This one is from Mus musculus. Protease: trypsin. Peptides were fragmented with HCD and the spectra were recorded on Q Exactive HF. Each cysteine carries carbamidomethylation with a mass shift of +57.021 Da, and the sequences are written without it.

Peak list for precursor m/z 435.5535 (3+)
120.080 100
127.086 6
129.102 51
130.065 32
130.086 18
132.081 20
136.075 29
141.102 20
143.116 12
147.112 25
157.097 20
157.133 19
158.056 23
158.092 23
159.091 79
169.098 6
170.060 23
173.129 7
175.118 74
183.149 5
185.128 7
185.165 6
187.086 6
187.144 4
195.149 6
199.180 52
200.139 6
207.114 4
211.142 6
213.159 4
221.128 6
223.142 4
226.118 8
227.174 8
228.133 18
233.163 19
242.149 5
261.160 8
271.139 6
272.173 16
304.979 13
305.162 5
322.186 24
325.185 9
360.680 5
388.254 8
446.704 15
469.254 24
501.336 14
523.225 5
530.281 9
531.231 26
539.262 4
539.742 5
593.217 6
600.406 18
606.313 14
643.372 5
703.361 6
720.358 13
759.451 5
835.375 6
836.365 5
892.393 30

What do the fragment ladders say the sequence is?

The precursor is at m/z 435.5535, its charge is 3+, and its neutral mass is 1303.639 Da.

Beginning at water plus a proton (19.018), read the y ions from the C-terminus:
y1 175.118: +156.100 = R
y2 322.186: +147.068 = F
y3 469.254: +147.068 = F
y4 606.313: +137.059 = H
y5 720.358: +114.045 = N
y6 835.375: +115.017 = possibly D
y7 892.393: +57.018 = G
How far from the last y ion to MH+? 412.25 = a stretch of undetermined residues

That gives <gap 412.25>G<gap 115.017>NHFFR; these steps do not settle the rest.

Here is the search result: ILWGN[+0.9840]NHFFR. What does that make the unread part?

ILW weighs 412.247, for the gap of 412.25.
N[+0.9840] weighs 115.027, for the gap of 115.017.
Whole peptide: calculated 1303.646 Da, measured 1303.639.

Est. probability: 0.98
Peak identities:
  120.080 F immonium
  158.092 y1-NH3+
  159.091 W immonium
  175.118 y1+
  199.180 a2+
  227.174 b2+
  305.162 y2-NH3+
  322.186 y2+
  360.680 y5++
  446.704 y7++
  469.254 y3+
  531.231 y8-NH3++
  539.742 y8++
  606.313 y4+
  720.358 y5+
  835.375 y6+
  892.393 y7+